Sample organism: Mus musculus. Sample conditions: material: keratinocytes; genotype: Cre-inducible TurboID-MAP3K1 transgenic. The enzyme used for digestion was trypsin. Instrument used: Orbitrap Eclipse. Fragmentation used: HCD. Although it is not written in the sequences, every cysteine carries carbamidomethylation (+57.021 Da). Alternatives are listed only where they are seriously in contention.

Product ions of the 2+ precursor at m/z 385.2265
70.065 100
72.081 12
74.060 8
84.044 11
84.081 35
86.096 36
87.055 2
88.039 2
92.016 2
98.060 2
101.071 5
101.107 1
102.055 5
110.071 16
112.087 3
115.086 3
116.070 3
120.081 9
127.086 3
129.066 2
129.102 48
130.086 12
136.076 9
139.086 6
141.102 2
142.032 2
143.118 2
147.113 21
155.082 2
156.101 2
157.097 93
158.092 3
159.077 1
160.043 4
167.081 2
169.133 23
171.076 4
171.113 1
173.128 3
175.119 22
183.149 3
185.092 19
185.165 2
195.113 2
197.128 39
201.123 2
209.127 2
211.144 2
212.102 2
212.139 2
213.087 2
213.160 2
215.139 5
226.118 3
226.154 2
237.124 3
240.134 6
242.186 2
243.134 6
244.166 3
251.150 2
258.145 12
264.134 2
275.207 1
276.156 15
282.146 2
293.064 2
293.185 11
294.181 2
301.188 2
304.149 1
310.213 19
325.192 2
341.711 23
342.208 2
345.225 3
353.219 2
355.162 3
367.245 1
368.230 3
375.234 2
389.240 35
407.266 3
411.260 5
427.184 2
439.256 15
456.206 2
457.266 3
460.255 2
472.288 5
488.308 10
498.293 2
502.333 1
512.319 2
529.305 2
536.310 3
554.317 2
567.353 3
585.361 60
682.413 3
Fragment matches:
  147.11 y1 +K
  276.16 y2 +E
  389.24 y3 +L
  488.31 y4 +V
  585.36 y5 +P
  293.19 y5++
  682.41 y6 +P
  341.71 y6++
  185.09 b2 +SP
  282.15 b3 +P
  129.10 y1-H2O
  130.09 y1-NH3
  258.15 y2-H2O
  567.35 y5-H2O
  167.08 b2-H2O
  264.13 b3-H2O
  157.10 a2
  169.13 int. PV-CO
  185.17 int. VL-CO
  195.11 int. PP
  197.13 int. PV
  213.16 int. VL
  215.14 int. LE-CO
  243.13 int. LE
  294.18 int. PPV
  310.21 int. PVL
  407.27 int. PPVL
  439.26 int. PVLE
  536.31 int. PPVLE
  70.07 P immonium
  72.08 V immonium
  84.04 E-H2O immonium
  84.08 K-NH3 immonium
  86.10 L/I immonium
  101.11 K immonium
  102.06 E immonium
Best match: SPPVLEK, 99%
PTMs: none | Elemental formula: C35H60N8O11 | Intensity explained: 77% | Cleavages seen: 6 of 6 | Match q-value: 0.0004 | Species: Mus musculus